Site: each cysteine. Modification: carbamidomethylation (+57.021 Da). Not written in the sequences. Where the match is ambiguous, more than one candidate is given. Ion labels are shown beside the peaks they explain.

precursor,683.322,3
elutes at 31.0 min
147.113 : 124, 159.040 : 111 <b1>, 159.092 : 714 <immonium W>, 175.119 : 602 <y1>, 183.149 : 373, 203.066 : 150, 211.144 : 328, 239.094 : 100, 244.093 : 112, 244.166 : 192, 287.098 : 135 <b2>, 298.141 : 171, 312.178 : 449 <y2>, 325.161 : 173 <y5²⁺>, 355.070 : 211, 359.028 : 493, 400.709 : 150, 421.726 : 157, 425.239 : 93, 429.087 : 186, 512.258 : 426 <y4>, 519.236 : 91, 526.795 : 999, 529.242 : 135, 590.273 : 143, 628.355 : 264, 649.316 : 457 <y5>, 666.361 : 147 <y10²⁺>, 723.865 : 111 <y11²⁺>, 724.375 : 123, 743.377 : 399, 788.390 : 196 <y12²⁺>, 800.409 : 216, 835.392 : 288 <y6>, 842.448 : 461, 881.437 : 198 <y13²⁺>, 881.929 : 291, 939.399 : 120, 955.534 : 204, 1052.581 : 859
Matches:
1. (carb)-DQWEDRIQVWHAEHR (confidence 99%)
Calculated mass: 2046.9409 Da
Share of listed intensity explained: 36%
From protein: Ezrin (EZR, P15311)
Species: Homo sapiens
Precursor neutral mass: 2046.944 Da
Order not fixed by the main ion series: R6-V9, A12-E13

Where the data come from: In terms of species, the sample is from Homo sapiens. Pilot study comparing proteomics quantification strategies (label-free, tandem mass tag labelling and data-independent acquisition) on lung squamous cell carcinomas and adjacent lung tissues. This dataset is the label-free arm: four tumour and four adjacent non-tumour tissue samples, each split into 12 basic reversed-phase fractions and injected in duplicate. Conditions of this sample: material: lung tissue; clinical group: lung squamous cell carcinoma tumor; method: label-free LC-MS/MS, Q Exactive, basic reversed-phase fractionation; fraction: bRPLC fraction 02. Peptides were produced with trypsin as the protease. Method used for fragmentation: HCD.